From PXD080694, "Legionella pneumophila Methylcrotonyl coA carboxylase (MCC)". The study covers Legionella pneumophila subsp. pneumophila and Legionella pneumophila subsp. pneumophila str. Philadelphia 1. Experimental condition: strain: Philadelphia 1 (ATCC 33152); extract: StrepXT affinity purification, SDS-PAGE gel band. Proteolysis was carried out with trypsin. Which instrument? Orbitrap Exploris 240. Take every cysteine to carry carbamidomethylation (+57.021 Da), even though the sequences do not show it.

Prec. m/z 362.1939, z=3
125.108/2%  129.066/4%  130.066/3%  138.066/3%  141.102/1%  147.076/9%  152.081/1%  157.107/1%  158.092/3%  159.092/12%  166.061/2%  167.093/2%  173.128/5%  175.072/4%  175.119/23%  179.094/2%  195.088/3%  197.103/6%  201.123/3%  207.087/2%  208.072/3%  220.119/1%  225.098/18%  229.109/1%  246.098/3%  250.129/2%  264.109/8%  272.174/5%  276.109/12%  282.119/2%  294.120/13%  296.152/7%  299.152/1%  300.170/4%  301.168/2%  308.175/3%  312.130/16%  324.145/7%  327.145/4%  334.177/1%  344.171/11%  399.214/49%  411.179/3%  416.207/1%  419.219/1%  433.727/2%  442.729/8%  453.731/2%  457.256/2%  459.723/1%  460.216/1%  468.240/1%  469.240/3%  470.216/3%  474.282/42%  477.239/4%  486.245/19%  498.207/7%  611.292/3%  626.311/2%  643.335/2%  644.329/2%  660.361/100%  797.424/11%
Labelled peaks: 175.119 -> y1 +R, 474.282 -> y3 +IW, 660.361 -> y4 +W, 797.424 -> y5 +H, 399.214 -> y5^2, 442.729 -> y6^2 +S, 486.245 -> y7^2 +S, 201.123 -> b2 +LS, 611.292 -> b5 +SHW, 157.107 -> y1-H2O, 158.092 -> y1-NH3, 344.171 -> y2-NH3, 457.256 -> y3-NH3, 643.335 -> y4-NH3, 433.727 -> y6-H2O^2, 477.239 -> y7-H2O^2, 173.128 -> a2, 147.076 -> internal SS-CO, 175.072 -> internal SS, 197.103 -> internal SH-CO, 207.087 -> internal SH-H2O, 225.098 -> internal SH, 272.174 -> internal WI-CO, 294.120 -> internal SSH-H2O, 296.152 -> internal HW-CO, 300.170 -> internal WI, 312.130 -> internal SSH, 324.145 -> internal HW, 411.179 -> internal SHW, 498.207 -> internal SSHW, 159.092 -> imm W
Match: LSSHWIWR
How sure: 0.99
Mods: none | Chemical formula: C52H73N15O11 | Calculated mass: 1083.5614 Da | Matched intensity: 83% | Bond coverage: 6 of 7 | Protein's organism: Legionella pneumophila | Observed mass: 1083.560 Da | Termini: one end was not made by the enzyme